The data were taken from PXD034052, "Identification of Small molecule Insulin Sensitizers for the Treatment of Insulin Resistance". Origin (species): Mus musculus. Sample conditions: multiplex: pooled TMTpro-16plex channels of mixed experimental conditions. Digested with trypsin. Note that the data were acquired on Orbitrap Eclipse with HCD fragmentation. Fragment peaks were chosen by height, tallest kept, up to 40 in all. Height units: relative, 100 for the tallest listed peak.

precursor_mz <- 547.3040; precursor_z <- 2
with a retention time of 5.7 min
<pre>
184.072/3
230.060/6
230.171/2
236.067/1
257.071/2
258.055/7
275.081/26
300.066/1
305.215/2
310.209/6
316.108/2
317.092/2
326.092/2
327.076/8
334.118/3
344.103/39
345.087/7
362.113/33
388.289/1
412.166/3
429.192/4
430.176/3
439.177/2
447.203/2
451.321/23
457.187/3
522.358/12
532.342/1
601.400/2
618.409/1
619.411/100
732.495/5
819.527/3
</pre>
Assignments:
b2-H2O+: 257.071
b2-NH3+: 258.055
b2+: 275.081
tag ion: 305.215
a3+: 334.118
b3-H2O+: 344.103
b3-NH3+: 345.087
b3+: 362.113
y1+: 451.321
b4-H2O+: 457.187
y2+: 522.358
y3-H2O+: 601.400
y3+: 619.411
y4+: 732.495
y5+: 819.527
ID: C(cam)NSLPAK(tmtpro) 99%
PTMs: carbamidomethylation on C1 and a TMTpro tag on K7; Chemical formula: C40[13C]7H81N11[15N]2O14S; Error: +1.1 ppm; Cleavages seen: 5 of 6; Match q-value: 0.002